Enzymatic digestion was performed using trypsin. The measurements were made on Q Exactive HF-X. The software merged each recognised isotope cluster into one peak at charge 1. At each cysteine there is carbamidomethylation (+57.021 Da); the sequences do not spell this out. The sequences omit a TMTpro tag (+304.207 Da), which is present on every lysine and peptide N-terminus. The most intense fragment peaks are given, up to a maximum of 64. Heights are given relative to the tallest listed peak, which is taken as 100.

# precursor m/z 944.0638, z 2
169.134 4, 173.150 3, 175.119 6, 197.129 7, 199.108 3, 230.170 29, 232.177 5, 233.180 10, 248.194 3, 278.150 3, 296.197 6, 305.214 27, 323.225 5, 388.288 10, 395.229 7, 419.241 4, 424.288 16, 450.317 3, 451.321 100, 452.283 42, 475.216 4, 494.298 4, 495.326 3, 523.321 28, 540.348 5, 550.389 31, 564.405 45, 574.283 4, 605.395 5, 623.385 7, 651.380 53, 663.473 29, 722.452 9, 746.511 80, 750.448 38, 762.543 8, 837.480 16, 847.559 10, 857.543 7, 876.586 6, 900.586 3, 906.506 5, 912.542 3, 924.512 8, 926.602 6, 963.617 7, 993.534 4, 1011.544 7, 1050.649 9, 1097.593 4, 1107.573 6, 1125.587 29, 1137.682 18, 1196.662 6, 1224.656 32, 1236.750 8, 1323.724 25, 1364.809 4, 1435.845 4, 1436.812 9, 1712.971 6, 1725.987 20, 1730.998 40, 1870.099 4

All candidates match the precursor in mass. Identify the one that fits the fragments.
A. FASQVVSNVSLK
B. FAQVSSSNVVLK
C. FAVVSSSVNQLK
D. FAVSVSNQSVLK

It's B: FAQVSSSNVVLK. Totals of matched b and y ions: 10 for A, 22 for B, 8 for C and 10 for D.

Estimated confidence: 0.99
Annotated peaks: y1 (451.321), y2 (564.405), y3 (663.473), y4 (762.543), y5 (876.586), y6 (963.617), y7 (1050.649), y8 (1137.682), y9 (1236.750), y10 (1364.809), y11 (1435.845), b1 (452.283), b2 (523.321), b3 (651.380), b4 (750.448), b5 (837.480), b6 (924.512), b7 (1011.544), b8 (1125.587), b9 (1224.656), b10 (1323.724), b11 (1436.812), b6-H2O (906.506), b7-H2O (993.534), b8-H2O (1107.573), a1 (424.288), a2 (495.326), a3 (623.385), a4 (722.452), a8 (1097.593), a9 (1196.662), whole tag (305.214)